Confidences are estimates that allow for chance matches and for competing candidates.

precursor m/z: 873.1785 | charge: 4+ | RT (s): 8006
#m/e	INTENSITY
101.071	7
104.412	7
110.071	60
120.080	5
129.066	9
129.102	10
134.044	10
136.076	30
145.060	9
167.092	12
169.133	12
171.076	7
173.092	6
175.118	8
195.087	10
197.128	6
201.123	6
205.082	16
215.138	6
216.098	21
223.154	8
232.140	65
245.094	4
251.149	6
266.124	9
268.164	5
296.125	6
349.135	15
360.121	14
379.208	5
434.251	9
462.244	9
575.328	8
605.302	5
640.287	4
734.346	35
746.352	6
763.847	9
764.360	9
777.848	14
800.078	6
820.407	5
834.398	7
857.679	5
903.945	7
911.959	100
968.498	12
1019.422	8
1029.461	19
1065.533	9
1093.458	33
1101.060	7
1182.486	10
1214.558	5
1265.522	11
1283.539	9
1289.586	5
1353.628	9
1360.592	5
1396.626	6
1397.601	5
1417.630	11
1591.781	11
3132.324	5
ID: YRGEVEPM[Oxidation]DPVAGHIPGALNRPNTENLQADGR 0.90
Precursor error: -0.2 ppm | Intensity explained: 71% | Bond coverage: 11 of 31 | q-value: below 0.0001 | Organism: Bordetella bronchiseptica | Order not shown by the fragments: Y1-V5, P7-D9, P10-V11, P16-R21, P22-D30
Fragment assignments: {"175.118": "y1", "232.140": "y2", "1214.558": "y11", "911.959": "y17^2", "968.498": "y18^2", "1065.533": "y20^2", "1101.060": "y21^2", "605.302": "b5", "734.346": "b6", "1093.458": "b9", "1289.586": "b11", "1417.630": "b13", "777.848": "b14^2", "834.398": "b15^2", "1353.628": "y12-NH3", "1029.461": "b9-CH4SO", "129.066": "internal AG", "167.092": "internal GH-CO", "169.133": "internal PV-CO", "195.087": "internal GH", "197.128": "internal PV", "216.098": "internal NT", "223.154": "internal HI-CO", "245.094": "internal PM[Oxidation]", "251.149": "internal HI", "266.124": "internal AGH", "268.164": "internal PVA", "360.121": "internal PM[Oxidation]D", "379.208": "internal AGHI", "462.244": "internal PVAGH", "575.328": "internal PVAGHI", "101.071": "imm Q", "110.071": "imm H", "136.076": "imm Y"}

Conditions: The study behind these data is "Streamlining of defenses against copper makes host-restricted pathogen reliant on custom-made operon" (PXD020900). Organism: Bordetella bronchiseptica. Digestion: trypsin. The experiment used Q Exactive as its mass spectrometer.